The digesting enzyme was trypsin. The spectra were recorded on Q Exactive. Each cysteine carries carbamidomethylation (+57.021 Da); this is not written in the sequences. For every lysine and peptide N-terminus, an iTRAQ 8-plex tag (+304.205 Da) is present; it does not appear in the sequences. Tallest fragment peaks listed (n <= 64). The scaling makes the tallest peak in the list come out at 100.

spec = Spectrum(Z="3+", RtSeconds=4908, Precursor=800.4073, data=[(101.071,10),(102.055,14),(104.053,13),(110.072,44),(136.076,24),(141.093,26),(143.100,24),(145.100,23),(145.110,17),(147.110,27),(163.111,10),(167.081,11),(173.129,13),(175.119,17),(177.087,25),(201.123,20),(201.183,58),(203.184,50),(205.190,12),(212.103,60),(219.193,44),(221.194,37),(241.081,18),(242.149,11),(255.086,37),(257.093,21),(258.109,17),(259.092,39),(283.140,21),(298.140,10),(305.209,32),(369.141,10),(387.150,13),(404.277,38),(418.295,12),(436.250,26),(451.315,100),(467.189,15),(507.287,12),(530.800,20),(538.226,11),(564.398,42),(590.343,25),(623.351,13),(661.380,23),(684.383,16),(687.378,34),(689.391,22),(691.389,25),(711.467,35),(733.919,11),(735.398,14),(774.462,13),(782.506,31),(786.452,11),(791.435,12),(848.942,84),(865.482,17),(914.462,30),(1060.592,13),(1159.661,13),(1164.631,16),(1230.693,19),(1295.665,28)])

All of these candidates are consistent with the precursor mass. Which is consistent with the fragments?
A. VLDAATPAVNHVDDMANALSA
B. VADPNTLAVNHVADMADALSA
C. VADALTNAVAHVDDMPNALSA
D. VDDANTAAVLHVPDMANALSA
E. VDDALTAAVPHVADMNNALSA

The answer is VADALTNAVAHVDDMPNALSA, option C. For the b and y ions, the match counts are 3 for A, 3 for B, 13 for C, 2 for D and 2 for E.

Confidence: 99%
Fragment matches:
* 104.053 = immonium M
* 110.072 = immonium H
* 177.087 = y2
* 242.149 = int. AVA
* 258.109 = int. ADA
* 283.140 = int. PNA
* 404.277 = b1
* 467.189 = int. HVDD
* 590.343 = b3
* 661.380 = b4
* 684.383 = b11^2
* 733.919 = b12^2
* 774.462 = b5
* 791.435 = b13^2
* 848.942 = b14^2
* 914.462 = b15^2
* 1060.592 = b8
* 1159.661 = b9
* 1230.693 = b10